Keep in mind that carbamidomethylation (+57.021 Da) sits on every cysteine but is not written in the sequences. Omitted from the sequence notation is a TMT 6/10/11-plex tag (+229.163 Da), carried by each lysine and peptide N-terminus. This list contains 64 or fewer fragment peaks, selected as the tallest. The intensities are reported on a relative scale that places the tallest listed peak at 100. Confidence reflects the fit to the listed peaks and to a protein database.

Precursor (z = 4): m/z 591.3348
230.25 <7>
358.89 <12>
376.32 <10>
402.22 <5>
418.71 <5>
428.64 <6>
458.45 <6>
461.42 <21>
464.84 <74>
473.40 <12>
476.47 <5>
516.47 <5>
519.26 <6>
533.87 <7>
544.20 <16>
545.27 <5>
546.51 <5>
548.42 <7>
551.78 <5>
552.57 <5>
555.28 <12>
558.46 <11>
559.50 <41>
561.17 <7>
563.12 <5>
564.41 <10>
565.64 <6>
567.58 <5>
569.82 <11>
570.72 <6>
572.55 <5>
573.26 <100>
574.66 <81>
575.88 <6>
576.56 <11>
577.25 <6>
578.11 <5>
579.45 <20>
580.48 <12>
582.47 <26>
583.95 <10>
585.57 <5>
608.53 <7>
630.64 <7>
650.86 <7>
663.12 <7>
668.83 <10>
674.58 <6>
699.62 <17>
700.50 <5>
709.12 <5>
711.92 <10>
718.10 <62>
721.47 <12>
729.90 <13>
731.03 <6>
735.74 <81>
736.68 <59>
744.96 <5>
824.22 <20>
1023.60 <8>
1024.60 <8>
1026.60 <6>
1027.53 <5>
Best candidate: ENSRPDSSLPETSKK (confidence 99%)
PTMs: only the fixed ones; Molecular formula: C92[13C]12H175N24[15N]3O34; Precursor mass error: -0.3 ppm; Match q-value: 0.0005; Protein: DNA repair protein XRCC4 (XRCC4, Q13426); Order not shown by the fragments: S3-R4, P5-D6, P10-E11, T12-K14
Peaks accounted for:
mz,ion
358.89,b4^2
376.32,y1
461.42,y4^2
464.84,b6^2
473.40,b2
551.78,b8^2
574.66,y6^2
608.53,b9^2
668.83,y14^3
674.58,y8^2
718.10,y9^2
721.47,b11^2
824.22,y11^2

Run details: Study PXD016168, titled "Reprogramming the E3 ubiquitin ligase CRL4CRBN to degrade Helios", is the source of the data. Sample organism: Homo sapiens. Sample conditions: run type: fraction series; strain: Jurkat; material: cells; health: T-cell acute lymphoblastic leukemia cell line; time: 4 hours; tmt channels: vehicle (DMSO) x3, ALV1 1 µM, ALV2 1 µM; fraction: 23. Protease: trypsin. The measurements used Orbitrap Fusion Lumos as the mass spectrometer and CID for fragmentation. Low-resolution MS/MS; allow 0.5 m/z on fragment masses.